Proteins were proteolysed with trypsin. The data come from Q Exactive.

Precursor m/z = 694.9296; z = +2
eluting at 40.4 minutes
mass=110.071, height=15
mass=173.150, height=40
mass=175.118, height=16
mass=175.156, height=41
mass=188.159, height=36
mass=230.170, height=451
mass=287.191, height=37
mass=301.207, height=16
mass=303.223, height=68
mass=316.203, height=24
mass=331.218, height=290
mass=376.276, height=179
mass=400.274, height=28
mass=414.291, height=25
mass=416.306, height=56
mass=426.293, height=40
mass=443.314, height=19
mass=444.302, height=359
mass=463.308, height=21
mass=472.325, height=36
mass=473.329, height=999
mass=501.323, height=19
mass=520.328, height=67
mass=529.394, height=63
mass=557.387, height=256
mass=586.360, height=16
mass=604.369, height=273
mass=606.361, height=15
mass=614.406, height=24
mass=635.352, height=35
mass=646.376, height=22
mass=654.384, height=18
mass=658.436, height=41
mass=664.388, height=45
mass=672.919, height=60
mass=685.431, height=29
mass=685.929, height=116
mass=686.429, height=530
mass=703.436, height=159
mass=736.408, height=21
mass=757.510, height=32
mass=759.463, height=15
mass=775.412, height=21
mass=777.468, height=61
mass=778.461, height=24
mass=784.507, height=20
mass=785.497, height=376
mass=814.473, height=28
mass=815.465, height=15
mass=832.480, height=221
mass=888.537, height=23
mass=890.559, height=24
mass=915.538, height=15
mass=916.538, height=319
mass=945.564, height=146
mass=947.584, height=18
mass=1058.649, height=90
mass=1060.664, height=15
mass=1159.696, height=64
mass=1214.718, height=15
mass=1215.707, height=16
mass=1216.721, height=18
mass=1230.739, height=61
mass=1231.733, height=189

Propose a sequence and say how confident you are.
{"[+229.1629]-TLIEVMPK[+229.1629]": "confident, 99%"}

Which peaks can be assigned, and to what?
whole tag = 230.170 | a1+ = 303.223 | b1+ = 331.218 | y1+ = 376.276 | a2+ = 416.306 | b2-H2O+ = 426.293 | b2+ = 444.302 | y2+ = 473.329 | a3+ = 529.394 | b3+ = 557.387 | y3-H2O+ = 586.360 | y3+ = 604.369 | a4+ = 658.436 | y4-H2O+ = 685.431 | parent-H2O++ = 685.929 | b4+ = 686.429 | y4+ = 703.436 | b5+ = 785.497 | y5-H2O+ = 814.473 | y5+ = 832.480 | a6+ = 888.537 | b6+ = 916.538 | y6+ = 945.564 | y7+ = 1058.649

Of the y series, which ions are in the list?
y1, y2, y3, y4, y5, y6 and y7.

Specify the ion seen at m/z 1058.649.
The peak at m/z 1058.649 comes from y7+, that is, the last 7 residues (LIEVMPK), charge 1+.

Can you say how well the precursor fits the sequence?
m/z calculated: 694.9330. Resulting error: -4.9 ppm.